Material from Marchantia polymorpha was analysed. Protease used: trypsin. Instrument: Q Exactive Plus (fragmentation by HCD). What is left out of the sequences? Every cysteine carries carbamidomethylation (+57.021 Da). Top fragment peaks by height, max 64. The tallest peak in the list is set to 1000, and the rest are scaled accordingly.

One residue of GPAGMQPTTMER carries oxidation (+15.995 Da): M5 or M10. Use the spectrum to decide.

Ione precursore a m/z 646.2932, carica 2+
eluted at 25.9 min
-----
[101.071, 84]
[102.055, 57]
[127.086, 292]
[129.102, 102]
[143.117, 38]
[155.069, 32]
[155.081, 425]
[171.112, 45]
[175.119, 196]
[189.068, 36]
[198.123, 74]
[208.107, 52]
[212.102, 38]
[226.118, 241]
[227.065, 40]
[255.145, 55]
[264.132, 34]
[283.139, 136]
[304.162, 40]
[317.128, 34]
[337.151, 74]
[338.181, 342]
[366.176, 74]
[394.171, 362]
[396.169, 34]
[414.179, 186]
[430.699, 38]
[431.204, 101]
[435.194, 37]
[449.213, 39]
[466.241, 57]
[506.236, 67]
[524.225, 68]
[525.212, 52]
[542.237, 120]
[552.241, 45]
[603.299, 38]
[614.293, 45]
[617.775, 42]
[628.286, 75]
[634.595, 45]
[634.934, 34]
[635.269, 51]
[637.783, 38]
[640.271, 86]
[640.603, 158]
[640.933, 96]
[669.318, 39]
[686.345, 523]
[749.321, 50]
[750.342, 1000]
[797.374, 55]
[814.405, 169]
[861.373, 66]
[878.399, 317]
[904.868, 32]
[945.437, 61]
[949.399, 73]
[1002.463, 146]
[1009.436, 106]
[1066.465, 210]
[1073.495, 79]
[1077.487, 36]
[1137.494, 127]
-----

Looking at b5 at 414.179, y6 at 750.342 and y7 at 878.399, the match is with M10, not with M5. GPAGMQPTTM(ox)ER, with M10 as the site.

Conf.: firm, 99%
Assigned peaks: Imm-Q 101.07, Imm-E 102.06, a2 127.09, b2 155.08, y1 175.12, GM internal 189.07, a3 198.12, b3-H2O 208.11, b3 226.12, a4 255.15, b4 283.14, y2 304.16, GMQ internal 317.13, b5-H2O 396.17, b5 414.18, y7-H2O^2 430.70, b6-H2O 524.23, b6-NH3 525.21, b6 542.24, y4 552.24, parent-CH4SO^2 614.29, y11^2 617.78, parent-NH3^2 637.78, y6-CH4SO 686.35, y6 750.34, y7-CH4SO 814.41, y7-NH3 861.37, y7 878.40, y8-CH4SO 945.44, y9-CH4SO 1002.46, y8 1009.44, y9 1066.47, y10-CH4SO 1073.50, y10 1137.49